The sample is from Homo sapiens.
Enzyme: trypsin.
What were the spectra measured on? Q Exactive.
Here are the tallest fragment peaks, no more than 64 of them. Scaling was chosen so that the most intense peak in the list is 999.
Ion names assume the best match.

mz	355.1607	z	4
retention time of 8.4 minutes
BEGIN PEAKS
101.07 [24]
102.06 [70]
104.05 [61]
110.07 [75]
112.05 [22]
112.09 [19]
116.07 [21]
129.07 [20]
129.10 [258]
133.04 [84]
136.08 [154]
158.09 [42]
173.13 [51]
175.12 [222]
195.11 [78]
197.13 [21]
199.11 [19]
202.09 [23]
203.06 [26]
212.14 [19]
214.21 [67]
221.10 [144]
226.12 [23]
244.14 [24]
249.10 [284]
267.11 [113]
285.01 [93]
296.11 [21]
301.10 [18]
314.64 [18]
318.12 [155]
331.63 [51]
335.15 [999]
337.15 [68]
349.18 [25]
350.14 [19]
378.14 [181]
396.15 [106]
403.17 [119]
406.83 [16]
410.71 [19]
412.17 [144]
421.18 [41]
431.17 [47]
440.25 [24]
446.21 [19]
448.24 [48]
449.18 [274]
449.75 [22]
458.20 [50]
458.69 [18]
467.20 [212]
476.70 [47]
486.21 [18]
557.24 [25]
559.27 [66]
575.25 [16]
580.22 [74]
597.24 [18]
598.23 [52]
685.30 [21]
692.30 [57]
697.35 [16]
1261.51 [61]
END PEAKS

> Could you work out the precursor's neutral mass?
It is 1416.614 Da, since (m/z − 1.00728) × 4 gives that value.

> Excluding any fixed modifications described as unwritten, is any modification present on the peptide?
Yes. Present: carbamidomethylation on C10.

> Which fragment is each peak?
y1 at 175.12, y2 at 335.15, y3 at 448.24, y5 at 692.30, y6^2 at 410.71, b2 at 267.11, b3 at 396.15, b4 at 467.20, b5 at 598.23, b7^2 at 421.18, y1-NH3 at 158.09, y2-NH3 at 318.12, y4-H2O at 559.27, b2-H2O at 249.10, b3-H2O at 378.14, b4-H2O at 449.18, b5-H2O at 580.22, b7-H2O^2 at 412.17, b8-H2O^2 at 476.70, a1 at 102.06, internal-AMKD at 446.21, imm M at 104.05, imm H at 110.07, imm R-NH3 at 112.09, imm C(cam) at 133.04

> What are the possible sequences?
EHEAMKDELC(cam)R, 99%

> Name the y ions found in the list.
y1, y2, y3, y5 and y6.

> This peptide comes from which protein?
Microfibrillar-associated protein 5 (MFAP5, Q13361), residues 131 to 141.

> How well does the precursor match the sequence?
That is an error of +0.8 ppm, since the calculated m/z is 355.1604.

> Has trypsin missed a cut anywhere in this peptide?
1: after K6.